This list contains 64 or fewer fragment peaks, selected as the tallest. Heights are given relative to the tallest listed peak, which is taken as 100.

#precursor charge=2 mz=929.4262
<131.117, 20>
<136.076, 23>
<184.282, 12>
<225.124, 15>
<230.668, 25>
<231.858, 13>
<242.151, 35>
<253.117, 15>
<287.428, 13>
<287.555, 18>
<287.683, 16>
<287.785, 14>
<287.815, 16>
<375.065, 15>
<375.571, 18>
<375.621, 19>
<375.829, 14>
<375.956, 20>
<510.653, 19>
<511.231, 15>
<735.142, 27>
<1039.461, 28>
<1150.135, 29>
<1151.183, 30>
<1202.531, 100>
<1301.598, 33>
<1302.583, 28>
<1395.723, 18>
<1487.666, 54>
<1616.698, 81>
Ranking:
  LQEGEVYSADREDLYA 0.90
Formula: C80H120N20O31; Theoretical neutral mass: 1856.8428 Da; Precursor error: -2.7 ppm; Explained intensity: 51%; Backbone bonds with an ion: 6 of 15; Organism: Homo sapiens; Order not shown by the fragments: L1-Q2, G4-E5, S8-L14, Y15-A16
Fragment assignments: [(136.076, "imm. Y"), (225.124, "b2-NH3"), (242.151, "b2"), (253.117, "y2"), (511.231, "y9-H2O++"), (1039.461, "y9"), (1202.531, "y10"), (1301.598, "y11"), (1487.666, "y13"), (1616.698, "y14")]

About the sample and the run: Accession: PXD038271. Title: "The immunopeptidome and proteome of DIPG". Sampled organism(s): Homo sapiens. Peptides analyzed as is, no protease digest.